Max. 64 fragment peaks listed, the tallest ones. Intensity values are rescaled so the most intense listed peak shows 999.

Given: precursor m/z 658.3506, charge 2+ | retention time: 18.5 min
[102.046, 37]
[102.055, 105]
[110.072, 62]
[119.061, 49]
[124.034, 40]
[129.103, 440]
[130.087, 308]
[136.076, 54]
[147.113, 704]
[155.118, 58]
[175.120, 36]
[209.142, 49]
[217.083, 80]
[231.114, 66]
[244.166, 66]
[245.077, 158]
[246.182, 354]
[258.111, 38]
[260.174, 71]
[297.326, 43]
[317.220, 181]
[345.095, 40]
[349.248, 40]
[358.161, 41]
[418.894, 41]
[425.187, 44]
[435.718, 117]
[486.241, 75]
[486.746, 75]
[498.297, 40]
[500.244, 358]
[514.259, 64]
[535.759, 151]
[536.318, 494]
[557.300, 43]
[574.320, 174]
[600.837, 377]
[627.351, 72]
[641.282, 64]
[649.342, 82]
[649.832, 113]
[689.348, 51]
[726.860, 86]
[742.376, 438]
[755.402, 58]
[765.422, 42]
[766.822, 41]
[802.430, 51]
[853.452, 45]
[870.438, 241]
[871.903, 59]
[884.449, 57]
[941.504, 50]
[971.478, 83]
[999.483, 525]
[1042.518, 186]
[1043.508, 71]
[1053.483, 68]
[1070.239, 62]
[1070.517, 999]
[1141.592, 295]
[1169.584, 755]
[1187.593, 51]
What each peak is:
1070.52,b9
1169.58,b10
147.11,y1
999.48,b8
536.32,y9 2+
129.10,y1-H2O
742.38,b6
600.84,y10 2+
500.24,b8 2+
246.18,y2
130.09,y1-NH3
1141.59,a10
870.44,b7
1042.52,a9
317.22,y3
574.32,y5
245.08,b2
535.76,b9 2+
435.72,b7 2+
649.83,precursor-NH3 2+
102.06,immonium E
971.48,a8
649.34,precursor-H2O 2+
217.08,a2
627.35,b5
1053.48,b9-NH3
514.26,b4
689.35,y6
802.43,y7
941.50,y8-NH3
557.30,y5-NH3
358.16,b3
258.11,internal QE
Potential peptides:
1. DEIRIDQEAVK (prob. 0.99)
Formula: C55H94N16O21; Calculated mass: 1314.6779 Da; Mass error: +6.6 ppm; Share of listed intensity explained: 83%; Backbone bonds with an ion: 10 of 10; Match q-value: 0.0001; Measured neutral mass: 1314.687 Da; Stretches of unproven order: none

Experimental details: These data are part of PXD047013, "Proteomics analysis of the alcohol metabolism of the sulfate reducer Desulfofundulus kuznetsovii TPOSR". The sample originates from Desulfofundulus sp. TPOSR. Sample details: strain: TPOSR (DSM 110707); genome: GCF_011393055.1; material: cells; treatment: lactate (20 mM) as electron donor; time: mid-exponential phase. Enzyme used for proteolysis: trypsin. MS2 spectra: HCD, acquired on Orbitrap Exploris 480.